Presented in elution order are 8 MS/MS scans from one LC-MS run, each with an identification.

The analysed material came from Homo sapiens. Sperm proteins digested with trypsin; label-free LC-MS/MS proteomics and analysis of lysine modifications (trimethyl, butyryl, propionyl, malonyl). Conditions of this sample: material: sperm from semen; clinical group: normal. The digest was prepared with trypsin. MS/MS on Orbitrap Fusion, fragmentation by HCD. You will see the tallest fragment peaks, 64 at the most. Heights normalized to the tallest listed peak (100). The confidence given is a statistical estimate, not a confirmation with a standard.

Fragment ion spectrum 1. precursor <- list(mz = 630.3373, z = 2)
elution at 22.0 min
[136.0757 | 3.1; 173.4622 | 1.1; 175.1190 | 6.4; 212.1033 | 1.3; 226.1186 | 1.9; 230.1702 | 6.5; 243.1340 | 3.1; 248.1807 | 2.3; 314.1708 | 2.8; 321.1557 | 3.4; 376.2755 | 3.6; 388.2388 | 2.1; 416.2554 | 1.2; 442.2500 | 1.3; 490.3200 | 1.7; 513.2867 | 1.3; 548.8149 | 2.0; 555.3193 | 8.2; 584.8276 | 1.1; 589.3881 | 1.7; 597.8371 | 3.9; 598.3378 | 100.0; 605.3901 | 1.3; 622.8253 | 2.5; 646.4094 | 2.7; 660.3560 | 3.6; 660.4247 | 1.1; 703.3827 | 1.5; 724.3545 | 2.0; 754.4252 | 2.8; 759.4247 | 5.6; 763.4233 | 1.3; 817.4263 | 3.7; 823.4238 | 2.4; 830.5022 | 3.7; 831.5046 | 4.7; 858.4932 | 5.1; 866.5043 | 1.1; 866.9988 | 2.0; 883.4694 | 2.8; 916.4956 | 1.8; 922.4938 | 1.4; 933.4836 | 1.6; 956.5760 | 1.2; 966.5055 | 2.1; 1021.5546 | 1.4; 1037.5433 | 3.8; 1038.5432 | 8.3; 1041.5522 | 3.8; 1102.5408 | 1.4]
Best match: [+229.1629]-M[+15.9949]EAFVVYR
Estimated confidence: 90%
Mods: a TMT 6/10/11-plex tag on the N-terminus and oxidation on M1
Backbone bonds with an ion: 6 of 7
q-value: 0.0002
Fragment matches: y1 175.1190; y6 754.4252; y7 883.4694; b4 724.3545; b5 823.4238; b6 922.4938; y2-NH3 321.1557; b2-CH4SO 442.2500; b3-CH4SO 513.2867; b4-CH4SO 660.3560; b5-CH4SO 759.4247; b6-CH4SO 858.4932; b7-CH4SO 1021.5546; p-CH4SO++ 598.3378; Y immonium 136.0757; whole tag 230.1702

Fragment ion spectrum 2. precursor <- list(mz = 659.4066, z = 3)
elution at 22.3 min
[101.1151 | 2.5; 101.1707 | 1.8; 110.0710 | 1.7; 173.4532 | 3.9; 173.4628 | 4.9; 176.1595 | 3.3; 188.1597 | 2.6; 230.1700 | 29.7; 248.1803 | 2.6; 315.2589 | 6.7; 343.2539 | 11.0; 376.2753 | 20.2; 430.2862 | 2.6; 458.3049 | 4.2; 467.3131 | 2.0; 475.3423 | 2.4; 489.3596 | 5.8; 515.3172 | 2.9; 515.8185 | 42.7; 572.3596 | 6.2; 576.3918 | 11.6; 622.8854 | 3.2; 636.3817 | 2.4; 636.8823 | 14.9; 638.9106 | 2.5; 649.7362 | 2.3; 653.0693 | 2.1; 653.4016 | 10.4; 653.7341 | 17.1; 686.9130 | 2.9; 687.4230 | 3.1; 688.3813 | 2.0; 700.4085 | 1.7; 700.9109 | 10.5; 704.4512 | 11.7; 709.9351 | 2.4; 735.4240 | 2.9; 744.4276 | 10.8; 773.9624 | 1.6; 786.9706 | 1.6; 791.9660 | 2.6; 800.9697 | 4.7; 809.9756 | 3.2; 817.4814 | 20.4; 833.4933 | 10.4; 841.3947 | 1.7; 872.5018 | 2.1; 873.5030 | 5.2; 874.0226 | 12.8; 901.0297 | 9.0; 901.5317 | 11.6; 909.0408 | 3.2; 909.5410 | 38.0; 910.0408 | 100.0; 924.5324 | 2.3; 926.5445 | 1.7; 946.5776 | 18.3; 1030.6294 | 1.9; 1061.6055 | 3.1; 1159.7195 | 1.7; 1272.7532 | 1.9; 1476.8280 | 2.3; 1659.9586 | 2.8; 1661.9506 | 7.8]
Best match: [+229.1629]-ISQK[+229.1629]DIEQSIK[+229.1629]
Estimated confidence: 99%
Mods: a TMT 6/10/11-plex tag on the N-terminus, a TMT 6/10/11-plex tag on K4 and a TMT 6/10/11-plex tag on K11
Backbone bonds with an ion: 10 of 10
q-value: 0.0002
Fragment matches: y1 376.2753; y2 489.3596; y3 576.3918; y4 704.4512; y5 833.4933; y6 946.5776; y7 1061.6055; y8++ 709.9351; y9++ 773.9624; y10++ 817.4814; b1 343.2539; b2 430.2862; b4++ 458.3049; b5 1030.6294; b5++ 515.8185; b6++ 572.3596; b7 1272.7532; b7++ 636.8823; b8++ 700.9109; b9++ 744.4276; b10++ 800.9697; y4-NH3 687.4230; b9-H2O++ 735.4240; b10-H2O++ 791.9660; a1 315.2589; p-H2O+++ 653.4016; p-NH3+++ 653.7341; internal SQK[+229.1629]D 688.3813; whole tag 230.1700

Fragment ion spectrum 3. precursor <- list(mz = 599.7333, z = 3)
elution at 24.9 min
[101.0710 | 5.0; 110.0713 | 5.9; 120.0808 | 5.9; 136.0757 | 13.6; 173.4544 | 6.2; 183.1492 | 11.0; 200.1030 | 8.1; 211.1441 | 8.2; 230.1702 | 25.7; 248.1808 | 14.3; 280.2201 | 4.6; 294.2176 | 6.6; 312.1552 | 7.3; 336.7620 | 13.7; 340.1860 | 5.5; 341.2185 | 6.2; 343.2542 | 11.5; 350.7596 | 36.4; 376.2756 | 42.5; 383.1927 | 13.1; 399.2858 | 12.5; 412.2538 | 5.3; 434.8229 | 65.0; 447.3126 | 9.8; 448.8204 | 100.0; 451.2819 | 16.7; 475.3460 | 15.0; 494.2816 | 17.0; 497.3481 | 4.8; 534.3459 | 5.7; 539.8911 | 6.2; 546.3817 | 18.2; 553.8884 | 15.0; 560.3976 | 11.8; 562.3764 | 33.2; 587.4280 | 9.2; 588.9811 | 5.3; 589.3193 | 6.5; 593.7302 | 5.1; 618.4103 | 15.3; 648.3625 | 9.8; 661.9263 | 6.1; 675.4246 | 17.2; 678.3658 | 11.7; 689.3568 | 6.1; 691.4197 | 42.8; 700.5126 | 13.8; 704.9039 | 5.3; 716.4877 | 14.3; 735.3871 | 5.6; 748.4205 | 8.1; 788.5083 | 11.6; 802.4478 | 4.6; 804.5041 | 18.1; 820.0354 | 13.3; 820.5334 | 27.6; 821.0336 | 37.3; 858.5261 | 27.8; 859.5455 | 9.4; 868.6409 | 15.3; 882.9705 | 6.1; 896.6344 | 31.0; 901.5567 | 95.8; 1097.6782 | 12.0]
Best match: [+229.1629]-K[+229.1629]LPVPLESVK[+229.1629]
Estimated confidence: 99%
Mods: a TMT 6/10/11-plex tag on the N-terminus, a TMT 6/10/11-plex tag on K1 and a TMT 6/10/11-plex tag on K10
Backbone bonds with an ion: 9 of 9
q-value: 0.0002
Fragment matches: y1 376.2756; y2 475.3460; y3 562.3764; y4 691.4197; y5 804.5041; y6 901.5567; y6++ 451.2819; y8 1097.6782; b1 587.4280; b1++ 294.2176; b2 700.5126; b2++ 350.7596; b3++ 399.2858; b4 896.6344; b4++ 448.8204; b5++ 497.3481; b6++ 553.8884; b7++ 618.4103; b8++ 661.9263; a4 868.6409; p-H2O+++ 593.7302; internal LP-CO 183.1492; internal LP 211.1441; internal PLE 340.1860; whole tag 230.1702

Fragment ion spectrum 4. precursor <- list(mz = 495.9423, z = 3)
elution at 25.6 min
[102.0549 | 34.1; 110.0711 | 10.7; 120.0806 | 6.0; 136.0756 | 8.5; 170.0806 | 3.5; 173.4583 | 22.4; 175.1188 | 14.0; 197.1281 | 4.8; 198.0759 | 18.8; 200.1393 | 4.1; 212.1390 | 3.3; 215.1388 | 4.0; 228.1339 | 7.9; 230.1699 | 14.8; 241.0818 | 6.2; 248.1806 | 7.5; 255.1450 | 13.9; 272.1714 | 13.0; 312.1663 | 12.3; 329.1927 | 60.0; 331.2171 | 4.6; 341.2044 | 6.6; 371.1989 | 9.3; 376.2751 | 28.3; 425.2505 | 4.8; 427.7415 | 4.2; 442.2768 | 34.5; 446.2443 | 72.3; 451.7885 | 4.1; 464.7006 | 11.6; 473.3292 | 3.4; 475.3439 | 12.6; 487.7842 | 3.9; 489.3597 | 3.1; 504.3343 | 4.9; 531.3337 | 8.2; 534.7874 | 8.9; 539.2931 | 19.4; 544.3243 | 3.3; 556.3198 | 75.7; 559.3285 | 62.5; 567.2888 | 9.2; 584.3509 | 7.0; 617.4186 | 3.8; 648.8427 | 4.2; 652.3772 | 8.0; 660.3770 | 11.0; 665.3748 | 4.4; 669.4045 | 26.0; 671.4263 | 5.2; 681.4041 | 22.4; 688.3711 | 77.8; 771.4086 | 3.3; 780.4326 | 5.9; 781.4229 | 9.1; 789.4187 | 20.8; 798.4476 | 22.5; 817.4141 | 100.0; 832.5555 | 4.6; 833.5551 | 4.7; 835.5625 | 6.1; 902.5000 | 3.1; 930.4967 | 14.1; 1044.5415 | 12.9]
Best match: [+229.1629]-TDLEELNLGPR
Estimated confidence: 99%
Mods: a TMT 6/10/11-plex tag on the N-terminus
Backbone bonds with an ion: 10 of 10
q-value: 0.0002
Fragment matches: y1 175.1188; y2 272.1714; y3 329.1927; y4 442.2768; y5 556.3198; y6 669.4045; y7 798.4476; b1 331.2171; b2 446.2443; b3 559.3285; b4 688.3711; b5 817.4141; b6 930.4967; b7 1044.5415; y2-NH3 255.1450; y3-NH3 312.1663; y4-NH3 425.2505; y5-NH3 539.2931; y6-NH3 652.3772; y7-H2O 780.4326; y7-NH3 781.4229; a3 531.3337; a4 660.3770; a5 789.4187; a6 902.5000; internal LN-CO 200.1393; internal LN 228.1339; E immonium 102.0549; whole tag 230.1699

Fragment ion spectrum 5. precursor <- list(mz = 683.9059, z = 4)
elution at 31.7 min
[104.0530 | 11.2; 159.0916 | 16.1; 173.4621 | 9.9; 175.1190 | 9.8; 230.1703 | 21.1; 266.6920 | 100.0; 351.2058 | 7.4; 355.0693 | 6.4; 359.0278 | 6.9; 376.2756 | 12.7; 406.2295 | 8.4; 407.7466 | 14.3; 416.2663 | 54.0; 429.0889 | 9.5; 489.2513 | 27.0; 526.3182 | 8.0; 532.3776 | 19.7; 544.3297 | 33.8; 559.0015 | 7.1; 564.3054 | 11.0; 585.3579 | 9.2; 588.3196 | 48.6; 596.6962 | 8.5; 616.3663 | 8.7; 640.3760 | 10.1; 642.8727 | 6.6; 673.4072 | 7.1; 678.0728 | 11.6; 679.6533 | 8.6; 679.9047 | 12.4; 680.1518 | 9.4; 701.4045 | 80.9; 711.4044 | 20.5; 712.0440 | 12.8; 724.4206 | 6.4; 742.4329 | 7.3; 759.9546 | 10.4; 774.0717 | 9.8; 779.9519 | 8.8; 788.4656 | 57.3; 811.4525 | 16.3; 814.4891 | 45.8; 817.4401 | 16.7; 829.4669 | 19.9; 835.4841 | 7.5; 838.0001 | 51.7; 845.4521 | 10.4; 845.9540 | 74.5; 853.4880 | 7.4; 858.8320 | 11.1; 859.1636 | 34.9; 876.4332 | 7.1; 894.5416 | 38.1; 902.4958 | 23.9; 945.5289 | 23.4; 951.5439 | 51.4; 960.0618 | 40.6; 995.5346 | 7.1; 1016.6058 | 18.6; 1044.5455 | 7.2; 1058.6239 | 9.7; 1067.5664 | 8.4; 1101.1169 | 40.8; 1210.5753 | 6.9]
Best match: [+229.1629]-GSDVIIMLVGNK[+229.1629]TDLADK[+229.1629]R
Estimated confidence: 99%
Mods: a TMT 6/10/11-plex tag on the N-terminus, a TMT 6/10/11-plex tag on K12 and a TMT 6/10/11-plex tag on K18
Backbone bonds with an ion: 11 of 18
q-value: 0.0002
Fragment matches: y1 175.1190; y2 532.3776; y2++ 266.6920; y5++ 416.2663; y9++ 759.9546; y10++ 788.4656; y11++ 838.0001; y11+++ 559.0015; y12++ 894.5416; y12+++ 596.6962; y13++ 960.0618; y13+++ 640.3760; y14++ 1016.6058; y14+++ 678.0728; b3 489.2513; b4 588.3196; b5 701.4045; b6 814.4891; b7 945.5289; b14++ 951.5439; b17++ 1101.1169; y10-NH3++ 779.9519; a5 673.4072; p-NH3++++ 679.6533; internal ADK[+229.1629] 544.3297; M immonium 104.0530; whole tag 230.1703; p-NH3++++ 13C 679.9047; p-NH3++++ 13C2 680.1518

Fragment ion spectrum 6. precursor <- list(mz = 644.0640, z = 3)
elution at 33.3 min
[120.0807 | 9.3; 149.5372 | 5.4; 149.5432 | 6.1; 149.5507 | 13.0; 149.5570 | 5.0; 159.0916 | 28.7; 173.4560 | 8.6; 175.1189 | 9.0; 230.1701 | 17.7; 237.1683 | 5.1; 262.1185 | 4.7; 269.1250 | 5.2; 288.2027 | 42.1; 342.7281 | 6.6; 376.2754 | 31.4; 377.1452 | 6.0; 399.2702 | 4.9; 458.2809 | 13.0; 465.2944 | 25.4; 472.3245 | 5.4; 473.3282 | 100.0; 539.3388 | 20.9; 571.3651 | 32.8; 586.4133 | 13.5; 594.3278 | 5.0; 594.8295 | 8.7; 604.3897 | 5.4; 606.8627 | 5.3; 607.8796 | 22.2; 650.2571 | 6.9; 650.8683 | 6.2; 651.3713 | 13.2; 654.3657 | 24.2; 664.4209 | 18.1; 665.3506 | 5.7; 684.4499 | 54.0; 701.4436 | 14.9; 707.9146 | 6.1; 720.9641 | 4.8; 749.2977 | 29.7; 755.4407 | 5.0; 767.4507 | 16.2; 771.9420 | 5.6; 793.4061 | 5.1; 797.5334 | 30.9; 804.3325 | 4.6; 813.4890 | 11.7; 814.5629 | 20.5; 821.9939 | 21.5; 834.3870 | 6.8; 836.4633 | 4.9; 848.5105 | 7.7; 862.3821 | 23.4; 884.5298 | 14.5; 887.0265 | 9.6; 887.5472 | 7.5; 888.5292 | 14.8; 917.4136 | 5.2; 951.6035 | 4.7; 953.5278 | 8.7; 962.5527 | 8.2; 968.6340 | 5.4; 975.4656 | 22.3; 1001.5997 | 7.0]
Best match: [+229.1629]-K[+229.1629]NIDLTAIISDLR
Estimated confidence: 99%
Mods: a TMT 6/10/11-plex tag on the N-terminus and a TMT 6/10/11-plex tag on K1
Backbone bonds with an ion: 7 of 12
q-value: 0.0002
Fragment matches: y1 175.1189; y2 288.2027; y9 1001.5997; b3 814.5629; b4++ 465.2944; b7++ 607.8796; b8++ 664.4209; b9++ 720.9641; b11++ 821.9939; b2-NH3 684.4499; b2-NH3++ 342.7281; b3-NH3 797.5334; b3-NH3++ 399.2702; whole tag 230.1701

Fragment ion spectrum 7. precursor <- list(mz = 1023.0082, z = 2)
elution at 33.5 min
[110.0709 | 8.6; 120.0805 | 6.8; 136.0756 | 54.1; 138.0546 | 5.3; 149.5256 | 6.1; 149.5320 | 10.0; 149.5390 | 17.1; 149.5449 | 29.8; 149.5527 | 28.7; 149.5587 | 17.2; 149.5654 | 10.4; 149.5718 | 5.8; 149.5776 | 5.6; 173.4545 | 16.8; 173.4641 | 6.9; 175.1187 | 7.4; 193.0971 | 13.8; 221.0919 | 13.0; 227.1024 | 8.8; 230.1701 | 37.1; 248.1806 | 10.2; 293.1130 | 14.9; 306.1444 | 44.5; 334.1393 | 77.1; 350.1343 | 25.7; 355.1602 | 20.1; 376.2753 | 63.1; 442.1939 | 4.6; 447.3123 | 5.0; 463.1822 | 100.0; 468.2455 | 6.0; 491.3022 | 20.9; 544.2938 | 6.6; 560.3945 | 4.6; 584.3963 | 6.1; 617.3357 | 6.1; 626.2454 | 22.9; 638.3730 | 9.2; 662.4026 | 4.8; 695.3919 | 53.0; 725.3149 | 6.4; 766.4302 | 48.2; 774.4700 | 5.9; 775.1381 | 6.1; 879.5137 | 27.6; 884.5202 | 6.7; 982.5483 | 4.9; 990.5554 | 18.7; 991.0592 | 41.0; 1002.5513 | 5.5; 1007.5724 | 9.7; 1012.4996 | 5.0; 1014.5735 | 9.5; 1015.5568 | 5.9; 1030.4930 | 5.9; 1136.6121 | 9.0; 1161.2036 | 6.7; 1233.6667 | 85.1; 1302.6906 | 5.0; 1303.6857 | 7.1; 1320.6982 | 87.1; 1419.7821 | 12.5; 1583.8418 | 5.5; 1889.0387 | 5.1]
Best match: [+42.0106]-AGYEYVSPEQLAGFDK[+229.1629]
Estimated confidence: 99%
Mods: acetylation on the N-terminus and a TMT 6/10/11-plex tag on K16
Backbone bonds with an ion: 13 of 15
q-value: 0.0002
Fragment matches: y1 376.2753; y2 491.3022; y3 638.3730; y4 695.3919; y5 766.4302; y6 879.5137; y7 1007.5724; y8 1136.6121; y9 1233.6667; y9++ 617.3357; y10 1320.6982; b3 334.1393; b4 463.1822; b5 626.2454; b6 725.3149; y10-H2O 1302.6906; a3 306.1444; internal GY-CO 193.0971; internal GY 221.0919; internal PE 227.1024; internal YE 293.1130; internal GYE 350.1343; internal PEQ 355.1602; internal SPEQ 442.1939; internal PEQL 468.2455; F immonium 120.0805; Y immonium 136.0756; whole tag 230.1701; y10-H2O 13C 1303.6857

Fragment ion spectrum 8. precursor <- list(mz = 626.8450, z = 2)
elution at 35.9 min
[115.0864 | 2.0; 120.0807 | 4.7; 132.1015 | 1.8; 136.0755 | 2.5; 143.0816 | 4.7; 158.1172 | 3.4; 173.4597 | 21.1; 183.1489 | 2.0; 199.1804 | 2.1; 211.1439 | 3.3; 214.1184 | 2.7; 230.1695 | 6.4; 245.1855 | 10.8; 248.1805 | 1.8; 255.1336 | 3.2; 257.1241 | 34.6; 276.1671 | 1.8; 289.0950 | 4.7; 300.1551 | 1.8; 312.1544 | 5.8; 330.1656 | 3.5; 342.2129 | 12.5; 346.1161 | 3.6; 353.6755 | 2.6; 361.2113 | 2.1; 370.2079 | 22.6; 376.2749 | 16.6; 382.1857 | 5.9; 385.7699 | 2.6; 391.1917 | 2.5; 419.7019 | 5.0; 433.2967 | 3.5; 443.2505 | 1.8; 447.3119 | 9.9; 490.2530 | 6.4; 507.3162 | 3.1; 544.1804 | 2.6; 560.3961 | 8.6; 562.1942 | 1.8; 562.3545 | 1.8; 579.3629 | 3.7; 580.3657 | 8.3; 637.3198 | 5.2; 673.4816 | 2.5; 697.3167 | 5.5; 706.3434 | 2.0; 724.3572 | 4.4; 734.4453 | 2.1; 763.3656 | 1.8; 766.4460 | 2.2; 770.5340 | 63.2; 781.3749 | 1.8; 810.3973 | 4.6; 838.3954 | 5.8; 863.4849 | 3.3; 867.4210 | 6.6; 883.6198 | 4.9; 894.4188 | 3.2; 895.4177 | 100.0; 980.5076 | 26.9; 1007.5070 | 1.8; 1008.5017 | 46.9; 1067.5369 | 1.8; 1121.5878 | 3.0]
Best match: [+229.1629]-MEFSGGGLLL
Estimated confidence: 99%
Mods: a TMT 6/10/11-plex tag on the N-terminus
Backbone bonds with an ion: 9 of 9
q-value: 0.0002
Fragment matches: y1 132.1015; y2 245.1855; b1 361.2113; b2 490.2530; b3 637.3198; b4 724.3572; b5 781.3749; b6 838.3954; b7 895.4177; b8 1008.5017; b9 1121.5878; b4-H2O 706.3434; b5-H2O 763.3656; a6 810.3973; a7 867.4210; a8 980.5076; F immonium 120.0807; whole tag 230.1695